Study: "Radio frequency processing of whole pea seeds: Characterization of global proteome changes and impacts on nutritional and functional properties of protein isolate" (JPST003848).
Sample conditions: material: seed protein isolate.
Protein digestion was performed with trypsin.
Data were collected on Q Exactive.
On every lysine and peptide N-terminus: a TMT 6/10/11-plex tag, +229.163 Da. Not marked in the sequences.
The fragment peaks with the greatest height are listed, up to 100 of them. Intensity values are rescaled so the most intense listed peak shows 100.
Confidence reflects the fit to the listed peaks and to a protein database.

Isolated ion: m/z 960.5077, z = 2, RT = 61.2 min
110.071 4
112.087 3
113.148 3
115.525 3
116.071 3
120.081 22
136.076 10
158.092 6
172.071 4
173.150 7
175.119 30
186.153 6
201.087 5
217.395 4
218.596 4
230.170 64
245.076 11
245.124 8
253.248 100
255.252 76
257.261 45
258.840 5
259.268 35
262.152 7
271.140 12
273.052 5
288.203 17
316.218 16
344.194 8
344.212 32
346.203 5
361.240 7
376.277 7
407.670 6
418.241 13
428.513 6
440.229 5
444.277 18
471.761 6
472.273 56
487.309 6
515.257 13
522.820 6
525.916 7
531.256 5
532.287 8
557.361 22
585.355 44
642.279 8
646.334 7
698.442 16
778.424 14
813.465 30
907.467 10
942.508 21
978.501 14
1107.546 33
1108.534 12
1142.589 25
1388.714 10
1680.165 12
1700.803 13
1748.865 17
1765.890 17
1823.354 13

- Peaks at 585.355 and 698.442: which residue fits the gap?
  The residue mass of leucine or isoleucine (L/I) is 113.084, which matches the gap of 113.087.

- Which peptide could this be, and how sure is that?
  NQLIDEAEFVNGVSR (confidence 0.99)

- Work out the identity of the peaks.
  175.119 = y1+; 262.152 = y2+; 418.241 = y4+; 532.287 = y5+; 778.424 = y7+; 907.467 = y8+; 978.501 = y9+; 1107.546 = y10+; 344.212 = b1+; 472.273 = b2+; 585.355 = b3+; 698.442 = b4+; 813.465 = b5+; 942.508 = b6+; 1142.589 = b8+; 1388.714 = b10+; 158.092 = y1-NH3+; 245.124 = y2-NH3+; 344.194 = y3-NH3+; 515.257 = y5-NH3+; 316.218 = a1+; 444.277 = a2+; 557.361 = a3+; 172.071 = int NG; 201.087 = int EA; 245.076 = int DE; 271.140 = int VNG; 112.087 = imm R-NH3; 120.081 = imm F; 230.170 = cleaved tag

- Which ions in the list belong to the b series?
  b1, b2, b3, b4, b5, b6, b8 and b10.

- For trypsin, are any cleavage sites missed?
  No missed cleavages.